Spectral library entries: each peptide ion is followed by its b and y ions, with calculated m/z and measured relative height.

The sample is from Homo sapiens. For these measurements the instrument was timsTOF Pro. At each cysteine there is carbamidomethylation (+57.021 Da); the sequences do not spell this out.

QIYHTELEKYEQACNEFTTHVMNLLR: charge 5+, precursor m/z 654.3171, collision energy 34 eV
1084.593;100 <y9>
646.370;83 <y5>
680.856;78 <y11²⁺>
492.276;72 <y8²⁺>
441.753;71 <y7²⁺>
737.877;66 <y12²⁺>
616.334;58 <y10²⁺>
643.320;57 <b5>
745.439;56 <y6>
401.287;51 <y3>
817.893;46 <y13²⁺>
983.545;46 <y8>
1063.493;44 <y17²⁺>
515.330;42 <y4>
781.878;35 <b12²⁺>
772.362;31 <b6>
882.498;28 <y7>
1014.489;25 <b8>
542.272;22 <b4>
542.800;12 <y9²⁺>

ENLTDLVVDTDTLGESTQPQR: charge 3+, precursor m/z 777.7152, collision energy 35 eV
716.369;100 <y6>
400.230;76 <y3>
785.404;71 <b7>
528.289;69 <y4>
558.786;63 <y10²⁺>
423.209;58 <y7²⁺>
902.433;57 <y8>
1101.548;53 <y20²⁺>
629.337;49 <y5>
357.177;43 <b3>
458.225;42 <b4>
1044.526;39 <y19²⁺>
616.299;39 <y11²⁺>
773.871;38 <y14²⁺>
884.472;36 <b8>
1231.591;31 <y11>
845.411;28 <y7>
999.499;26 <b9>
1215.574;26 <b11>
244.093;26 <b2>
573.251;26 <b5>
1015.517;25 <y9>
508.262;24 <y9²⁺>
1116.564;22 <y10>
1486.727;22 <b14>
686.336;20 <b6>
1316.622;19 <b12>
1100.547;19 <b10>

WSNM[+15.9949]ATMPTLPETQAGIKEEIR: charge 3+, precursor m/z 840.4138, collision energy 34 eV
841.460;100 <y15²⁺>
906.980;86 <y16²⁺>
606.234;84 <b5>
742.409;74 <y13²⁺>
388.162;73 <b3>
685.867;69 <y12²⁺>
637.341;66 <y11²⁺>
1370.727;64 <y12>
1116.519;63 <b20²⁺>
915.526;61 <y8>
957.504;61 <y17²⁺>
707.282;59 <b6>
993.022;59 <y18²⁺>
1066.540;59 <y19²⁺>
1173.061;59 <b21²⁺>
535.197;57 <b4>
844.489;55 <y7>
458.267;53 <y8²⁺>
546.288;53 <y4>
1123.561;50 <y20²⁺>
1149.507;47 <b10>
1043.584;44 <y9>
417.246;41 <y3>
838.322;34 <b7>
674.383;34 <y5>

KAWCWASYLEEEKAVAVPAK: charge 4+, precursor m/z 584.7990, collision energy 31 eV
546.249;100 <b4>
767.412;92 <y14²⁺>
315.203;85 <y3>
802.930;60 <y15²⁺>
386.219;52 <b3>
890.398;46 <b7>
803.366;44 <b6>
584.377;43 <y6>
414.271;43 <y4>
876.906;43 <b14²⁺>
732.329;39 <b5>
585.822;34 <y11²⁺>
642.364;34 <y12²⁺>
1041.594;33 <y10>
1053.461;33 <b8>
366.668;32 <b5²⁺>
655.414;30 <y7>
485.308;29 <y5>

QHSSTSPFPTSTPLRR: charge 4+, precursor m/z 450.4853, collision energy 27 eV
537.806;100 <y9²⁺>
464.272;85 <y8²⁺>
353.157;41 <b3>
628.269;40 <b6>
541.237;32 <b5>
642.405;31 <y5>
586.333;31 <y10²⁺>
830.484;15 <y7>